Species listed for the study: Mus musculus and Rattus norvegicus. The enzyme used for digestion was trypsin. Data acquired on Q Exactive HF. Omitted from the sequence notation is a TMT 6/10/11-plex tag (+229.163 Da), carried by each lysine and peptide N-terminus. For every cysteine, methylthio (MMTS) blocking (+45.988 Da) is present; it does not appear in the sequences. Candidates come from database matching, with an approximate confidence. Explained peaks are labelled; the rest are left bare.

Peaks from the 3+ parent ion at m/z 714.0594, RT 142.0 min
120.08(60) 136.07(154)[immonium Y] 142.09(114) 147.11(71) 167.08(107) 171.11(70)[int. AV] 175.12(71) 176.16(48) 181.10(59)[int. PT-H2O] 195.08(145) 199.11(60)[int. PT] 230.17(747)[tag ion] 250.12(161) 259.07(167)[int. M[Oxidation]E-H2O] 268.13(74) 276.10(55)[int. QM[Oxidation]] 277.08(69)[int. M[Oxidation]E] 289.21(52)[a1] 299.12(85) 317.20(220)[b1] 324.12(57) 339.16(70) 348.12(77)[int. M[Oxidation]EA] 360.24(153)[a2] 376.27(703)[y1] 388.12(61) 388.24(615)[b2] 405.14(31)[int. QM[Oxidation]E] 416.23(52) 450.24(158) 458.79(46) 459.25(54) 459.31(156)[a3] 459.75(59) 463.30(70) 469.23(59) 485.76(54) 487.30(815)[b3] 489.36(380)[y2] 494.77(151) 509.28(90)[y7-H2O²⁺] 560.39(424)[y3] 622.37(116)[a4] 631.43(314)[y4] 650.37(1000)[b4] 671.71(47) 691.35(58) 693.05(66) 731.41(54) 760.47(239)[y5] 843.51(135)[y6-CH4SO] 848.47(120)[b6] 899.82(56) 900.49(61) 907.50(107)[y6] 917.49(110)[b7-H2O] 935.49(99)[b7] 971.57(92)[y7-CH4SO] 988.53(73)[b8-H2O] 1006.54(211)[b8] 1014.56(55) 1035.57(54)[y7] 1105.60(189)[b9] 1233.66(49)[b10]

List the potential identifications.
SAVYPTSAVQM[Oxidation]EAALK
Match confidence: 99%

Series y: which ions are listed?
y1, y2, y3, y4, y5, y6 and y7.

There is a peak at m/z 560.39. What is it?
Assignment for m/z 560.39: y3, i.e. the last 3 residues (ALK), charge 1+.

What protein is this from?
Mitochondrial peptide methionine sulfoxide reductase (Msra, Q923M1, Rattus norvegicus), residues 157 to 172.